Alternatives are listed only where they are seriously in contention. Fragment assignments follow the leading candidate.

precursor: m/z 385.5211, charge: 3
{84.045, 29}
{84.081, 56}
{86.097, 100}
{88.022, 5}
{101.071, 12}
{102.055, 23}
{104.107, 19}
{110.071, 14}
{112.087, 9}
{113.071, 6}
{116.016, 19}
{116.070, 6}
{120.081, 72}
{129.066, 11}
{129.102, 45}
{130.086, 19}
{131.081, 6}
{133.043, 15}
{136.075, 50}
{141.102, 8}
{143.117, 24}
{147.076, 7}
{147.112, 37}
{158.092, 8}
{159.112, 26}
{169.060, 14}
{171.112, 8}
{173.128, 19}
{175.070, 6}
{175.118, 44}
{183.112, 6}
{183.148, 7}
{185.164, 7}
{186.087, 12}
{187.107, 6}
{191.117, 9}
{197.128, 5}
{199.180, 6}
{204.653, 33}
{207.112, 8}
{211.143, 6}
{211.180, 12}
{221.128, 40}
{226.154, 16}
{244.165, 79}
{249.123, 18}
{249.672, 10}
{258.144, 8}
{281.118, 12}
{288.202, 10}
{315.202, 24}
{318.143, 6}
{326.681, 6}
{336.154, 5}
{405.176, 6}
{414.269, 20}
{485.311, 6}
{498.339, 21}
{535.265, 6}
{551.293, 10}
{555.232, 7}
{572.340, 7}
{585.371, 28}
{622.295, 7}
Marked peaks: y1 at 147.112; y2 at 244.165; y3 at 315.202; y4 at 414.269; y5 at 485.311; y6 at 572.340; b2 at 249.123; b3 at 336.154; y1-H2O at 129.102; y1-NH3 at 130.086; y2-H2O at 226.154; b3-H2O at 318.143; b4-H2O at 405.176; a2 at 221.128; int SAV at 258.144; Imm-K-NH3 at 84.081; Imm-F at 120.081; Imm-C(cam) at 133.043
Shortlist:
- TFSSC(cam)SAVAPK | very strong, 99%
Molecular formula: C49H79N13O17S
Theoretical neutral mass: 1153.5438 Da
Matched intensity: 41%
Bond coverage: 8 of 10
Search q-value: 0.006
Precursor neutral mass: 1153.541 Da
Order not fixed by the main ion series: T1-F2, S4-C5

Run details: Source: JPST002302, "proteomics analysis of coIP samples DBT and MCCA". Organism(s): Mus musculus. Co-immunoprecipitation proteomics from mouse hearts to examine interaction partners of BCKDH complex component DBT and of MCCA in wild type versus mitolnc-deficient mice. Specific antibody pull-downs are compared with IgG control pull-downs, with three biological replicates per group, each analysed as several runs. Heart lysates in RIPA buffer immunoprecipitated with anti-DBT, anti-MCCA or IgG on protein G beads; tryptic peptides analysed label-free by nanoLC C18 on Q Exactive HF, positive ESI, data-dependent acquisition. The sample: treatment: anti-MCCA antibody pull-down. Digestion was done with trypsin. Peptides were fragmented with HCD.